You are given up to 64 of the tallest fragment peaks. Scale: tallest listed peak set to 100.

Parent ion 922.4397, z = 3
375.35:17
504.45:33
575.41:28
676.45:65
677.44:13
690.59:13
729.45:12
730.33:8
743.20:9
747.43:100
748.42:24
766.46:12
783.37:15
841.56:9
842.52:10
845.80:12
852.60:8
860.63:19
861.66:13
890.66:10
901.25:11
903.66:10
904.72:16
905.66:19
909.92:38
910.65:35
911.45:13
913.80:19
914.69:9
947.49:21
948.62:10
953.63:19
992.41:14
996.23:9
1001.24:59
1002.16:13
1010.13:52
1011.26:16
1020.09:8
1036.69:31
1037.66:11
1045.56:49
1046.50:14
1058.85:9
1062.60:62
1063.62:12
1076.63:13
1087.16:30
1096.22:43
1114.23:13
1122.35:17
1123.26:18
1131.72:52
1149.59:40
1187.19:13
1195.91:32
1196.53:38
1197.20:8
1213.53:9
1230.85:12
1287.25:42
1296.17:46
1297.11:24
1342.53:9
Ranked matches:
1. VKVADDVSNADVEEAM[Oxidation]ESIATAESIR [99%]
Mods: oxidation on M16
Elemental formula: C113H189N31O47S
Calculated mass: 2764.3073 Da
Precursor error: -3.6 ppm
Cleavages seen: 11 of 25
Neutral mass: 2764.297 Da
Annotated peaks: {"375.35": "y3 +SIR", "504.45": "y4 +E", "575.41": "y5 +A", "676.45": "y6 +T", "747.43": "y7 +A", "860.63": "y8 +I", "947.49": "y9 +S", "1076.63": "y10 +E", "1020.09": "y19++", "1213.53": "b12", "845.80": "b16++", "909.92": "b17++ +E", "953.63": "b18++ +S", "1010.13": "b19++ +I", "1045.56": "b20++ +A", "1096.22": "b21++ +T", "1131.72": "b22++ +A", "1196.53": "b23++ +E", "1296.17": "b25++ +SI", "729.45": "y7-H2O", "842.52": "y8-H2O", "1001.24": "b19-H2O++", "1036.69": "b20-H2O++", "1087.16": "b21-H2O++", "1187.19": "b23-H2O++", "1230.85": "b24-H2O++", "1287.25": "b25-H2O++", "677.44": "y6 13C", "748.42": "y7 13C", "861.66": "y8 13C", "948.62": "y9 13C"}

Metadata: Species in the dataset: Bathymodiolus thermophilus and Bathymodiolus azoricus. Experimental condition: material: gill tissue. Proteolytic enzyme: trypsin. Fragment masses are of low resolution, good to about 0.5 m/z.